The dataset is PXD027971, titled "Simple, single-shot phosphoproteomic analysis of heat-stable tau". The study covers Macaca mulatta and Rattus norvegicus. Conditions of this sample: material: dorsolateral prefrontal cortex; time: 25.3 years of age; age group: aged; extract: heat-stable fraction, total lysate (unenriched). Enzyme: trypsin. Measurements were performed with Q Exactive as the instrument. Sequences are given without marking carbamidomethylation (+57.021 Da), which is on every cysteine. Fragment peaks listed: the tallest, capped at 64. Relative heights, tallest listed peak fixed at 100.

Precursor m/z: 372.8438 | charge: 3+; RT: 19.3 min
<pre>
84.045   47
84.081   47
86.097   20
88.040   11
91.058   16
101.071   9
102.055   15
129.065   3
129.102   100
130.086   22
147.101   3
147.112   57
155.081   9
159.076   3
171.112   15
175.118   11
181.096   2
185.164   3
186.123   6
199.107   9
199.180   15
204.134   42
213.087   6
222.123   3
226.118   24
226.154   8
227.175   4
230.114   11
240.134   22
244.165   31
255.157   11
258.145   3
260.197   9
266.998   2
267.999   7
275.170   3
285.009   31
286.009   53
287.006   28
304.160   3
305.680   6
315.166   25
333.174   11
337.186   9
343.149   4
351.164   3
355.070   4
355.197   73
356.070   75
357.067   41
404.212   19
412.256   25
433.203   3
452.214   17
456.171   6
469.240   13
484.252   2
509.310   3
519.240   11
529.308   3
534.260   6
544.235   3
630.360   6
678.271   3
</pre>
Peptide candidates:
- EKPDQDAEGK [confident]
PTMs: none
Elemental formula: C45H73N13O20
Precursor error: +0.1 ppm
Bonds covered: 7 of 9
Observed mass: 1115.510 Da
Residues whose order the peaks leave open: E1-K2, D4-Q5
Fragment assignments: y(1) at 147.112; y(2) at 204.134; y(3) at 333.174; y(4) at 404.212; y(5) at 519.240; b(2) at 258.145; b(3) at 355.197; y(1)-18 at 129.102; y(1)-17 at 130.086; y(2)-18 at 186.123; y(3)-18 at 315.166; b(2)-18 at 240.134; b(3)-18 at 337.186; b(4)-18 at 452.214; a(1) at 102.055; internal PDQD at 456.171; internal KPDQ at 469.240; immonium E-18 at 84.045; immonium K-17 at 84.081; immonium D at 88.040; immonium Q at 101.071